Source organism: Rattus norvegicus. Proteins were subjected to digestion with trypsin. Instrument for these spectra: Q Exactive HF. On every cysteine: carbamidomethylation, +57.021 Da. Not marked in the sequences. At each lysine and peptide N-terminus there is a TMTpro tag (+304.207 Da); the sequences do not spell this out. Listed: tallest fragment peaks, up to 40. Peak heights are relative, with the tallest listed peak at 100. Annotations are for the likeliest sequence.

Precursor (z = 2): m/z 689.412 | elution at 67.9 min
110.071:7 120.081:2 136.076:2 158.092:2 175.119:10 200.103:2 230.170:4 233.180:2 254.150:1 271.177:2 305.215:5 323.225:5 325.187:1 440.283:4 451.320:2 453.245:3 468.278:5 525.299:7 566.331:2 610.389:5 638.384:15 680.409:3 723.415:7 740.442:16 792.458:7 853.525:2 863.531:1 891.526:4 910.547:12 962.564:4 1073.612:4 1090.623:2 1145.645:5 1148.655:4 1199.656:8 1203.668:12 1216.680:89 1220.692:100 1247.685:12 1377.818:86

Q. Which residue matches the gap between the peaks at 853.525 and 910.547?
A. Spacing 57.022 -> glycine (G), residue mass 57.021.

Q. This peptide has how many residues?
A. The peptide is 10 residues long.

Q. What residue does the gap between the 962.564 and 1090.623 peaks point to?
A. The step is 128.059; glutamine (Q) has residue mass 128.059 and matches it.

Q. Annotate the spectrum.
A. y1 +R at 175.119 | y7 at 740.442 | y8 +L at 853.525 | y9 +G at 910.547 | b1 +Y at 468.278 | b2 +G at 525.299 | b3 +L at 638.384 | b5 +PG at 792.458 | b6 +V at 891.526 | b7 +A at 962.564 | b8 +Q at 1090.623 | y1-NH3 at 158.092 | y2-NH3 at 271.177 | y7-NH3 at 723.415 | a1 at 440.283 | a3 at 610.389 | a6 at 863.531 | parent-H2O²⁺ at 680.409 | parent at 1377.818 | int(PGV) at 254.150 | int(GLPG) at 325.187 | int(PGVAQ) at 453.245 | int(PGVAQL) at 566.331 | immonium Y at 136.076 | cleaved tag at 305.215

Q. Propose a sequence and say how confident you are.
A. YGLPGVAQLR
Confidence: 99%
Lower-ranked matches: none